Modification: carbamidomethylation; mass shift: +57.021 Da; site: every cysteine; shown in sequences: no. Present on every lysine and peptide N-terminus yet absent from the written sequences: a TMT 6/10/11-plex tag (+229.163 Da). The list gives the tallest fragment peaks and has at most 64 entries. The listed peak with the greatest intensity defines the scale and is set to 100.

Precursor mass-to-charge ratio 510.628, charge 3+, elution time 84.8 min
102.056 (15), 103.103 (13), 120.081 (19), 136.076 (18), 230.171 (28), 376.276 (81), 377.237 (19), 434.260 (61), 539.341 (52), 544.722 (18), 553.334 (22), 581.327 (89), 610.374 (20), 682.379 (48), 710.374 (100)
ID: FGFEPLAYK, probability 99%
Mods: only the fixed ones; Formula: C70[13C]8H114N12[15N]2O17; Intensity explained: 95%; Cleavages seen: 7 of 8; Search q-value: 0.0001; Neutral mass: 1528.862 Da
Peaks accounted for: {"710.374": "b4", "581.327": "b3", "376.276": "y1", "434.260": "b2", "539.341": "y2", "682.379": "a4", "230.171": "tag ion", "553.334": "a3", "610.374": "y3", "120.081": "immonium F", "377.237": "b1", "136.076": "immonium Y", "102.056": "immonium E"}

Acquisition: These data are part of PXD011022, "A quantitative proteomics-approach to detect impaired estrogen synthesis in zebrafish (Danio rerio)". Organism(s): Danio rerio. Experimental condition: material: liver; time: 21 days exposure. The proteins were cleaved with trypsin. The instrument was Q Exactive.